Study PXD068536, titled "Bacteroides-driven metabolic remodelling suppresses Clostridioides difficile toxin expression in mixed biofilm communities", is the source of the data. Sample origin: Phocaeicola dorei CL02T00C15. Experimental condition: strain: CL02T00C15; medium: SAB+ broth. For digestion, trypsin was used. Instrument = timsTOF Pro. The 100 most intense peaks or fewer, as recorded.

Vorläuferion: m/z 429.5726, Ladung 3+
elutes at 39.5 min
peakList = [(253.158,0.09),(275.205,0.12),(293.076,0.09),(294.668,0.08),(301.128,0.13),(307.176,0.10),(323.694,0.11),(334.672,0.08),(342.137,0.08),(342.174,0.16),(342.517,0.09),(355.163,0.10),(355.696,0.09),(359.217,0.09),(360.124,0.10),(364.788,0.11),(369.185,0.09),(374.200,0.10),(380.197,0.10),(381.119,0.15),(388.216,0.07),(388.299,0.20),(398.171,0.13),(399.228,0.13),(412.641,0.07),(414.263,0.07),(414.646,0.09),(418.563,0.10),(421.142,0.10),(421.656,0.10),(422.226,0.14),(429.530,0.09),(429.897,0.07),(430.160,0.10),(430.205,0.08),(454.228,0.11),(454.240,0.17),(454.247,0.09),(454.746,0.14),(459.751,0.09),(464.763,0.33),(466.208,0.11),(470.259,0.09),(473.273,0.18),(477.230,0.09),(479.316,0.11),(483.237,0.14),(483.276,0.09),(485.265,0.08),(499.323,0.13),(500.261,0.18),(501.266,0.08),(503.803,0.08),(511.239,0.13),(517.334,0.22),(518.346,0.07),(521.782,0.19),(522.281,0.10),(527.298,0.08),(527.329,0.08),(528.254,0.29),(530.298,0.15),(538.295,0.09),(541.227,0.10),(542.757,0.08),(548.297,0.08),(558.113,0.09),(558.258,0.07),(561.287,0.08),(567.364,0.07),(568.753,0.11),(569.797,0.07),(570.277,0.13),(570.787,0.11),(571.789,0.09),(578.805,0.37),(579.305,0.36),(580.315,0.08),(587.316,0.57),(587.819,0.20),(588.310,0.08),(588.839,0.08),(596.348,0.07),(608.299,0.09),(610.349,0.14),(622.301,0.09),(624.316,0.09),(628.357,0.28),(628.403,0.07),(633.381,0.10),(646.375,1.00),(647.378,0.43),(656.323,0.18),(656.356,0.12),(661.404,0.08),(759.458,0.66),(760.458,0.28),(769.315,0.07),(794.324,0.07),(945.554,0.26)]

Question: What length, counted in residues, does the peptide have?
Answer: Number of residues: 10.

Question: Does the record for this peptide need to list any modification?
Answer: No reportable modification.

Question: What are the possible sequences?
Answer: INNWIEEIKK
Reliability: very high, 99%

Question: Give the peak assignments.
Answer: 275.205 y2 | 301.128 internal NW | 323.694 y5^2 | 342.174 b3 | 388.299 y3 | 464.763 y7-NH3^2 | 473.273 y7^2 | 499.323 y4-H2O | 500.261 a4 | 501.266 a4 isotope | 511.239 b4-NH3 | 517.334 y4 | 521.782 y8-NH3^2 | 522.281 y8-NH3^2 isotope | 528.254 b4 | 530.298 y8^2 | 558.258 internal WIEE | 578.805 y9-NH3^2 | 579.305 y9-NH3^2 isotope | 587.316 y9^2 | 587.819 y9^2 isotope | 624.316 b5-NH3 | 628.357 y5-H2O | 646.375 y5 | 647.378 y5 isotope | 759.458 y6 | 760.458 y6 isotope | 945.554 y7

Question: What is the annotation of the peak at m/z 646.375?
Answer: The peak at m/z 646.375 comes from y5, that is, the last 5 residues (EEIKK), charge 1+.

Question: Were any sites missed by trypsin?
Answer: 1, after K9.